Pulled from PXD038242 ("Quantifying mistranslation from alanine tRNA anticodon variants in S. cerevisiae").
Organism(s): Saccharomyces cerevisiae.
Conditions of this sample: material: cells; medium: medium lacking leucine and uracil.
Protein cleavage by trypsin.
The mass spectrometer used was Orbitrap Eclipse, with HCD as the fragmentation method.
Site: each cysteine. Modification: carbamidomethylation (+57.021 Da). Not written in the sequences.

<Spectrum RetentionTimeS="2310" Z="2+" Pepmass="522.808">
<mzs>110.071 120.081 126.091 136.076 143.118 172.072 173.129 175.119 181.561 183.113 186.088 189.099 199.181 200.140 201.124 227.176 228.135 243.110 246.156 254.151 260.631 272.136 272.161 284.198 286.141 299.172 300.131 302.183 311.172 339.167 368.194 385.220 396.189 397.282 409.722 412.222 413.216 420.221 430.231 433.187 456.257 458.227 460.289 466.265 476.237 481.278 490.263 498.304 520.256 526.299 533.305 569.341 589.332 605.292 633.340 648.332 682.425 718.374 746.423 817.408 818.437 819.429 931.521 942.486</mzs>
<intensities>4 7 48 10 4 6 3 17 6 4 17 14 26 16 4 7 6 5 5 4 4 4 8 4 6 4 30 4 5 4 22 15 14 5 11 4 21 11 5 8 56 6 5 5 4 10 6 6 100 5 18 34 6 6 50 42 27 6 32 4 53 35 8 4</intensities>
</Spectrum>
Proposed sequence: LLK[+42.0106]DLSSAR (prob. 0.99)
Calculated monoisotopic mass: 1043.5975 Da
Bond coverage: 7 of 8
Neutral mass: 1043.601 Da
Peak identities:
818.437 → y7
126.091 → Imm-K(ac)-NH3
648.332 → y6
199.181 → a2
533.305 → y5
175.119 → y1
420.221 → y4
409.722 → y7++
931.521 → y8
227.176 → b2
246.156 → y2
397.282 → b3
466.265 → y8++
143.118 → Imm-K(ac)